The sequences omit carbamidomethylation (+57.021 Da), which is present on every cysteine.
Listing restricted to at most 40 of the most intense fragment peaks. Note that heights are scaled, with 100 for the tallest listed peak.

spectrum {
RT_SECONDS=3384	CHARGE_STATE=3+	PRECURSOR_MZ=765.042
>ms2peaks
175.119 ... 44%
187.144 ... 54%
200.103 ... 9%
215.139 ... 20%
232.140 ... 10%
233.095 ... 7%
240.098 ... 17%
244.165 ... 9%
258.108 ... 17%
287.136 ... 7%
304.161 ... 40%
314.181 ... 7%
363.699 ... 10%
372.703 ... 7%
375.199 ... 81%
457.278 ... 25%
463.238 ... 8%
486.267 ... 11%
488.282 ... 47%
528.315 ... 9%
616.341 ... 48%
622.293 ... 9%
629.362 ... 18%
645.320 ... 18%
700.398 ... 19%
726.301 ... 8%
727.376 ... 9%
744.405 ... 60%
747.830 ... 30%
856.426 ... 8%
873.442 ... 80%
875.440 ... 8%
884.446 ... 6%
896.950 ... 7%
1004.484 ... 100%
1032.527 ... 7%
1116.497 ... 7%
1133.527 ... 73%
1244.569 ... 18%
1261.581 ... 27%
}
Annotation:
175.119,y1
187.144,a2
200.103,internal AQ
215.139,b2
240.098,internal QE-H2O
258.108,internal QE
287.136,y2-NH3
304.161,y2
314.181,internal K[GG]A
363.699,y6-H2O++
372.703,y6++
375.199,y3
457.278,b3
486.267,internal K[GG]ATA
488.282,y4
528.315,b4
616.341,y5
622.293,y10-H2O++
629.362,b5
645.320,b12++
700.398,b6
727.376,y6-NH3
744.405,y6
873.442,y7
1004.484,y8
1032.527,b10
1116.497,y9-NH3
1133.527,y9
1261.581,y10
Peptide candidates:
  TLK[GG]ATASSSAQEMEQQLAER (near certain, 99%)
Modified residues: a diglycine remnant of ubiquitin on K3
Calculated mass: 2292.1016 Da
Intensity explained: 88%
Protein: COP9 signalosome complex subunit 7b (Cops7b, Q8BV13)
Organism: Mus musculus
Precursor neutral mass: 2292.104 Da

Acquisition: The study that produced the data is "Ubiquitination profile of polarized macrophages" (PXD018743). The sample was obtained from Mus musculus. Conditions of this sample: material: macrophages; treatment: interleukin-4; extract: K-ε-GG ubiquitin remnant peptide enrichment. Digested with trypsin. Recorded with HCD fragmentation (instrument: Q Exactive).